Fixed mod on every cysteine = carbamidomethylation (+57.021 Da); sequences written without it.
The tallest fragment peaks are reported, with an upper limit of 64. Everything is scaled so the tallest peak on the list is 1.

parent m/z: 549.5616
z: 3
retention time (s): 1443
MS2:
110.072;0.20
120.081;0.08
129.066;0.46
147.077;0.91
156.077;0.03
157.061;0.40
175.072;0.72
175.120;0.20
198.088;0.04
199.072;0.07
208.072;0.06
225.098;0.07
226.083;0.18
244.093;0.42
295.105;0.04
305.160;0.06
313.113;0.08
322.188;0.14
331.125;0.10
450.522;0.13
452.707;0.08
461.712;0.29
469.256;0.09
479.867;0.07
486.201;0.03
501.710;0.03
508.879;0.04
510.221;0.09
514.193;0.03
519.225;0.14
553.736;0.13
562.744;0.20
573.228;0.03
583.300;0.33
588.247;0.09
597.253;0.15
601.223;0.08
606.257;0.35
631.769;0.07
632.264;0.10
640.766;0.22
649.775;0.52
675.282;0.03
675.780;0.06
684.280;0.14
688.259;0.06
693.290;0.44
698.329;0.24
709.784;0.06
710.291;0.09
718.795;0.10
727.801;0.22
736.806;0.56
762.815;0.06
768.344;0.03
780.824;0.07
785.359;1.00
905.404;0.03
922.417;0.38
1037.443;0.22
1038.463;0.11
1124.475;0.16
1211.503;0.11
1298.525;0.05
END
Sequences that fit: {"SSSSSSSN(+0.98)HSDNFFR": 0.99}
Formula: C66H95N21O29
Theoretical neutral mass: 1645.6605 Da
Neutral mass: 1645.663 Da
Stretches of unproven order: none
Explained peaks: 110.072: imm H | 120.081: imm F | 147.077: a2+ | 157.061: b2-H2O+ | 175.072: b2+ | 175.120: y1+ | 225.098: internal-HS | 244.093: b3-H2O+ | 305.160: y2-NH3+ | 322.188: y2+ | 331.125: b4-H2O+ | 452.707: y7-H2O++ | 461.712: y7++ | 469.256: y3+ | 510.221: y8-H2O++ | 519.225: y8++ | 553.736: y9-H2O++ | 562.744: y9++ | 583.300: y4+ | 597.253: y10-H2O++ | 606.257: y10++ | 640.766: y11-H2O++ | 649.775: y11++ | 684.280: y12-H2O++ | 693.290: y12++ | 698.329: y5+ | 727.801: y13-H2O++ | 736.806: y13++ | 785.359: y6+ | 922.417: y7+ | 1037.443: y8+ | 1124.475: y9+ | 1211.503: y10+

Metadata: Sampled organism(s): Homo sapiens. The proteins had been digested by trypsin. Fragmented by HCD.